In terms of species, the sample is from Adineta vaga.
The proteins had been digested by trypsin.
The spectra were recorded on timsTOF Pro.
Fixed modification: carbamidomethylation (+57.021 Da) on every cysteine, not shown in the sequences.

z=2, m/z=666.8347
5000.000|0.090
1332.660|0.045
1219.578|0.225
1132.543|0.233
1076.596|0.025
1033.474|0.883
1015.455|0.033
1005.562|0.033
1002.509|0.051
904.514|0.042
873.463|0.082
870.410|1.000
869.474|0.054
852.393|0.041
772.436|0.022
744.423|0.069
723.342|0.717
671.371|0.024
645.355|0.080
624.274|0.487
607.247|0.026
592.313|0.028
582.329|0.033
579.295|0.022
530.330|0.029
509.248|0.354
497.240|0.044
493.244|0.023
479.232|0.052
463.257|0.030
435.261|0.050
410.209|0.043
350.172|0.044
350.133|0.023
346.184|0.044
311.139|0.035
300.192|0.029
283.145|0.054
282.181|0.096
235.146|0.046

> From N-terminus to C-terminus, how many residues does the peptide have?
Peptide length = 11 residues.

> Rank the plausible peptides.
  ISVYFVDYGNR - 99%

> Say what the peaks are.
282.181 -> b3-H2O, 283.145 -> YF-CO internal, 300.192 -> b3, 311.139 -> YF internal, 346.184 -> y3, 350.172 -> SVY internal, 410.209 -> VYF internal, 435.261 -> a4, 463.257 -> b4, 497.240 -> SVYF internal, 509.248 -> y4, 592.313 -> b5-H2O, 607.247 -> y5-NH3, 624.274 -> y5, 723.342 -> y6, 852.393 -> y7-H2O, 870.410 -> y7, 1015.455 -> y8-H2O, 1033.474 -> y8, 1132.543 -> y9, 1219.578 -> y10, 1332.660 -> prec

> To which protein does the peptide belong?
Micrococcal nuclease (IZO911_LOCUS33074, A0A818LSD3, Adineta steineri), residues 814 to 824; the same sequence is also encoded elsewhere (other genes: 3).

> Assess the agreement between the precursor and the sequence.
Calculated m/z 666.8328 implies an error of +2.9 ppm.